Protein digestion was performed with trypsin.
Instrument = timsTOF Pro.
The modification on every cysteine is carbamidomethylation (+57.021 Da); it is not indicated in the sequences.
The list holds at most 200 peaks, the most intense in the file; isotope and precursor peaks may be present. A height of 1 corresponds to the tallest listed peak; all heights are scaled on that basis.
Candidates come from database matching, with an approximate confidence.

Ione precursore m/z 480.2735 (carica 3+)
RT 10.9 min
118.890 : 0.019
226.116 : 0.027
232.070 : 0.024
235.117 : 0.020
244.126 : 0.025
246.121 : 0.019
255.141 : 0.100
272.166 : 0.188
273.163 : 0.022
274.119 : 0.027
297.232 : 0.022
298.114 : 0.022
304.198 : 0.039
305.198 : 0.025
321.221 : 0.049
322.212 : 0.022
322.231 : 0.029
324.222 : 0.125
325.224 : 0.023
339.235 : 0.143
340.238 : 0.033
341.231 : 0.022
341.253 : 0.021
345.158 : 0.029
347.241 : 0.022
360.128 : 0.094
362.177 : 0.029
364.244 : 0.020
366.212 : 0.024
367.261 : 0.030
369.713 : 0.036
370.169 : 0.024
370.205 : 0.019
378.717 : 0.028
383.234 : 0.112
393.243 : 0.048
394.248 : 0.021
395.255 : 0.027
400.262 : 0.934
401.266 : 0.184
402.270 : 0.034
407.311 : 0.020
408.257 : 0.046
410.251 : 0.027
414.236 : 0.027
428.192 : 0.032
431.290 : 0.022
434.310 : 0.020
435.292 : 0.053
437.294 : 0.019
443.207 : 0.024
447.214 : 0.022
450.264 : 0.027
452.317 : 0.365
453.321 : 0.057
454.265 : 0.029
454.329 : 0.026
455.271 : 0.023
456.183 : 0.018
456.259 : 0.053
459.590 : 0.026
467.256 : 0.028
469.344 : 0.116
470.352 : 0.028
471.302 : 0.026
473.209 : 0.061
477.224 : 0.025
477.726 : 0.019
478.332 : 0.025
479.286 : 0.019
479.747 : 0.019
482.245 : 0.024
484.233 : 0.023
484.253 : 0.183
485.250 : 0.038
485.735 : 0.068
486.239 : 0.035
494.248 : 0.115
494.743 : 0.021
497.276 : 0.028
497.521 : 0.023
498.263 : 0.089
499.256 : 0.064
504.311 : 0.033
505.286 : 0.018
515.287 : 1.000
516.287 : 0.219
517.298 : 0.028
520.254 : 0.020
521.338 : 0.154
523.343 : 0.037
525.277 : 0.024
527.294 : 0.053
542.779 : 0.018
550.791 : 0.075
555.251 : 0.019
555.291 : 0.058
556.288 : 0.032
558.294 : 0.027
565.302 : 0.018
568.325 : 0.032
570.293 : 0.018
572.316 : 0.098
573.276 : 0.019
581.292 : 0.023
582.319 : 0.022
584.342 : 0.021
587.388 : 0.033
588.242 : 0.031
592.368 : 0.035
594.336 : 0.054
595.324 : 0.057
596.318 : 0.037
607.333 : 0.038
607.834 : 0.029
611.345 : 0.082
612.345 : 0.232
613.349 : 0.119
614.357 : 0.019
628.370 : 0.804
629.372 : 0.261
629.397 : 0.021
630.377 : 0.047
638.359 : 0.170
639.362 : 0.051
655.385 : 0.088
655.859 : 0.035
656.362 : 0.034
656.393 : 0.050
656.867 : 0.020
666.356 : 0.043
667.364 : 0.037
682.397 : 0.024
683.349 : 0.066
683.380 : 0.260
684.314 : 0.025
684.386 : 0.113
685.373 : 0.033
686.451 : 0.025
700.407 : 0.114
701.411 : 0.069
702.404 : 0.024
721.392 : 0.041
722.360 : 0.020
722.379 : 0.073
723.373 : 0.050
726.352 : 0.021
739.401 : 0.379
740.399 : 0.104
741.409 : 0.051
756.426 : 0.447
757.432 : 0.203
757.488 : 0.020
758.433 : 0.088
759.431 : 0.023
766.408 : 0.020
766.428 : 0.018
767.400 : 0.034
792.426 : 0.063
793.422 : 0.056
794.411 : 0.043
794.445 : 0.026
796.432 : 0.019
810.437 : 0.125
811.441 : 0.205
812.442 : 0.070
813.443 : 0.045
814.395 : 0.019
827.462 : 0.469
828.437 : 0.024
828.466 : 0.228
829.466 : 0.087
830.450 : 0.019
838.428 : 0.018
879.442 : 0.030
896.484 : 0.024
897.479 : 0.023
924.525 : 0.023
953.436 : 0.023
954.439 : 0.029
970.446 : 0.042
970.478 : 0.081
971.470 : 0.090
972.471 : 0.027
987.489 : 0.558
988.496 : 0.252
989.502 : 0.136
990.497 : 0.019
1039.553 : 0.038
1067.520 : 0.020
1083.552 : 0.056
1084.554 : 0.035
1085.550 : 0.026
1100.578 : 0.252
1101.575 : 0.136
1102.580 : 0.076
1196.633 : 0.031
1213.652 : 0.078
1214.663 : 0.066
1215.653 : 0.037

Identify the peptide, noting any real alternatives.
KPLLCAQIDKPR
Conf.: almost certain, 99%
Not ruled out: -

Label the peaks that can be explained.
232.070,internal CA
244.126,internal DK
255.141,y2-NH3
272.166,y2
274.119,internal LC
321.221,b3-H2O
322.212,b3-NH3
324.222,internal PLL
325.224,internal PLL isotope
339.235,b3
340.238,b3 isotope
360.128,internal CAQ
369.713,y6-H2O++
370.205,y6-NH3++
378.717,y6++
383.234,y3-NH3
400.262,y3
401.266,y3 isotope
402.270,y3 2nd isotope
414.236,y7++
434.310,b4-H2O
435.292,b4-NH3
452.317,b4
453.321,b4 isotope
454.329,b4 2nd isotope
473.209,internal LCAQ
484.253,internal PLLC
485.250,y8-H2O++
485.735,y8-NH3++
486.239,y8-NH3++ isotope
494.248,y8++
497.276,y4-H2O
498.263,y4-NH3
515.287,y4
516.287,y4 isotope
550.791,y9++
555.291,internal PLLCA
594.336,b5-H2O
595.324,b5-NH3
607.333,y10++
607.834,y10++ isotope
611.345,y5-NH3
612.345,b5
613.349,b5 isotope
614.357,b5 2nd isotope
628.370,y5
629.372,y5 isotope
630.377,y5 2nd isotope
655.385,a6
655.859,y11++
656.362,y11++ isotope
656.393,a6 isotope
656.867,y11++ 2nd isotope
666.356,b6-NH3
667.364,b6-NH3 isotope
683.349,internal PLLCAQ
683.380,b6
684.386,b6 isotope
739.401,y6-NH3
740.399,y6-NH3 isotope
741.409,y6-NH3 2nd isotope
756.426,y6
757.432,y6 isotope
758.433,y6 2nd isotope
759.431,y6 3rd isotope
794.411,b7-NH3
810.437,y7-NH3
811.441,b7
812.442,b7 isotope
813.443,b7 2nd isotope
827.462,y7
828.466,y7 isotope
829.466,y7 2nd isotope
924.525,b8
987.489,y8
988.496,y8 isotope
989.502,y8 2nd isotope
990.497,y8 3rd isotope
1039.553,b9
1083.552,y9-NH3
1084.554,y9-NH3 isotope
1085.550,y9-NH3 2nd isotope
1100.578,y9
1101.575,y9 isotope
1102.580,y9 2nd isotope
1196.633,y10-NH3
1213.652,y10
1214.663,y10 isotope

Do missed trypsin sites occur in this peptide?
Count: 0.

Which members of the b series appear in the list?
b3, b4, b5, b6, b7, b8 and b9.

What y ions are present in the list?
y2, y3, y4, y5, y6, y7, y8, y9, y10 and y11.

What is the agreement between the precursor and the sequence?
Referenced to the computed m/z of 480.2781, the error is -9.7 ppm.